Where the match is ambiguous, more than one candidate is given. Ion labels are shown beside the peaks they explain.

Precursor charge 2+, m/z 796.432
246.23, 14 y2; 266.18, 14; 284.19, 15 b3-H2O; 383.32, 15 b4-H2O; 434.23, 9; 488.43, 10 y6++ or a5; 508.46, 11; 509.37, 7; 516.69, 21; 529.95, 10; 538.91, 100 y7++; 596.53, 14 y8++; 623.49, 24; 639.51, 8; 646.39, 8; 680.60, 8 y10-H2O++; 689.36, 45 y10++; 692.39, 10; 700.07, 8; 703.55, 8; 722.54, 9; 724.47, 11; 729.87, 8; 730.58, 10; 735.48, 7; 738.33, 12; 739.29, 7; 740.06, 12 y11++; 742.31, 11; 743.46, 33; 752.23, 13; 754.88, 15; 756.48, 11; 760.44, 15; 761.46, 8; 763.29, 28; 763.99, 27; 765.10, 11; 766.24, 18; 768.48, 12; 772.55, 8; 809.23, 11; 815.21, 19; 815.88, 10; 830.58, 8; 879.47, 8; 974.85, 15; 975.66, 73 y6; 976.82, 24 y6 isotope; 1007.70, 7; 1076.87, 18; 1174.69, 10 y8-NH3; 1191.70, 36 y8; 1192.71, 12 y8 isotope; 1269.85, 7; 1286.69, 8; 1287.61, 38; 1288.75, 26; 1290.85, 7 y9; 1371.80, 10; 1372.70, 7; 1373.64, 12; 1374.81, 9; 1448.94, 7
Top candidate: [Acetyl]-ATSVDTPAK[iTRAQ8plex]EAR
Probability correct: 99%
Modified residues: acetylation on the N-terminus and an iTRAQ 8-plex tag on K9; Theoretical neutral mass: 1590.8520 Da; Precursor neutral mass: 1590.849 Da

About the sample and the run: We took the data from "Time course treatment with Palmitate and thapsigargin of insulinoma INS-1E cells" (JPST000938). The sample comes from Rattus rattus. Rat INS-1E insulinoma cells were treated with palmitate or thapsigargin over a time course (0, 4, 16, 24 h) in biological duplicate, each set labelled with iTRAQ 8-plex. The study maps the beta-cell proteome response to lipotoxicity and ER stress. The sample: material: INS-1E insulinoma cells; strain: INS-1E. The sample was digested using trypsin. Fragmentation by CID; spectra measured on LTQ Orbitrap Velos. Expect fragment mass errors of up to 0.5 m/z.